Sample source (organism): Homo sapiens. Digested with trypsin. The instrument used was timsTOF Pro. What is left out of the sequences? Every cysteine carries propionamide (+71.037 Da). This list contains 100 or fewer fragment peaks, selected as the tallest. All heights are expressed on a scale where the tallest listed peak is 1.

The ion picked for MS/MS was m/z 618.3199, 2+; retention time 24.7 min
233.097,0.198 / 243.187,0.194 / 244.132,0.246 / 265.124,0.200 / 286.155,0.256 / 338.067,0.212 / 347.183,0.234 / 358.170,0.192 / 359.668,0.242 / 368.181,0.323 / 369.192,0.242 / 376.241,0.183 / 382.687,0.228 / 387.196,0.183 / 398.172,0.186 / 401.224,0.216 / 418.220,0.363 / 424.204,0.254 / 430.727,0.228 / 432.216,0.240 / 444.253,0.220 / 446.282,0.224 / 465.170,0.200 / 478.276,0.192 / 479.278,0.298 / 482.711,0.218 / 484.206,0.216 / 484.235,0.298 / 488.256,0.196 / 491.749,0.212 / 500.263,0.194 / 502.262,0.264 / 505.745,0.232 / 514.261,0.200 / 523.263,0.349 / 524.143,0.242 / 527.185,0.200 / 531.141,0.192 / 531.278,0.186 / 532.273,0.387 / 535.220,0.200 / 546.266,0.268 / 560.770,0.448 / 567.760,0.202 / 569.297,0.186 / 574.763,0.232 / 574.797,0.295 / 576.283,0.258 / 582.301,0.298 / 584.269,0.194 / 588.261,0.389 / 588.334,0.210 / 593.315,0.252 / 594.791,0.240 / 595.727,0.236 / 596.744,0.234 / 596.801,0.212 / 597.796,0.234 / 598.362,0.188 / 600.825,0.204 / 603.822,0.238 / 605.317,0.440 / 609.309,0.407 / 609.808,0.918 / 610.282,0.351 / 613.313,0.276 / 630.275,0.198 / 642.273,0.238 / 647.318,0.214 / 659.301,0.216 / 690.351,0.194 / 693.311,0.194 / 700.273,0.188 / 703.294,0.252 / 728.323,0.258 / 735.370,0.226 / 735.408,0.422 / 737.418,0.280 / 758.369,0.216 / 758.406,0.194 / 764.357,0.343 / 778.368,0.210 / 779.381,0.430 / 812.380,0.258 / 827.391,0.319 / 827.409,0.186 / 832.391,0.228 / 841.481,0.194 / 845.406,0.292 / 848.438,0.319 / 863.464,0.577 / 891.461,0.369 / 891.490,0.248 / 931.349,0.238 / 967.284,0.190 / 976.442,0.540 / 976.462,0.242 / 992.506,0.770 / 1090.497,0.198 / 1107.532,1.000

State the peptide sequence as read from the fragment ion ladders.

The precursor at m/z 618.3199, charge 2+, has a neutral mass of 1234.625 Da.

The y ladder begins at 19.018 (water plus a proton) and is read from the C-terminus:
y 478.276: +459.258 = residues not identified by this step
y 735.408: +257.132 = a gap that may be A + W, or E + K, or R + T (this step gives no order)
y 863.464: +128.056 = Q
y 992.506: +129.042 = E
y 1107.532: +115.026 = D
The gap from the last y ion to the whole peptide (MH+) is 128.10, which corresponds to K

b ladder from the N-terminus, baseline proton = 1.007:
b2 244.132: +243.125 = a gap that may be D + K, or R + S (this step gives no order)
b 588.261: +344.129 = residues not identified by this step
b 659.301: +71.040 = A
b 758.369: +99.068 = V
b 845.406: +87.037 = S
b 976.442: +131.036 = M
Remaining mass between the last b ion and MH+ - H2O: 241.18 = a gap that may be K + L/I (this step gives no order)

Given the precursor mass, the b ion at 588.261 and the y ion at 735.408 break bonds that are 87.03 apart: S

From these steps alone: KDEQSAVSM[gap 241.18].

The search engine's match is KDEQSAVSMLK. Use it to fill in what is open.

- LK: calculated 241.179, observed 241.18
Peptide mass: 1234.623 Da (calculated).

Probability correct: 99%
Fragment matches: 1107.532 = y10, 609.808 = prec-NH3++, 992.506 = y9, 863.464 = y8, 976.442 = b9, 735.408 = y7, 609.309 = prec-H2O++, 588.261 = b5, 827.391 = b8-H2O, 845.406 = b8, 244.132 = b2, 642.273 = b6-NH3, 484.206 = b4-NH3, 659.301 = b6, 758.369 = b7, 1090.497 = y10-NH3, 478.276 = y4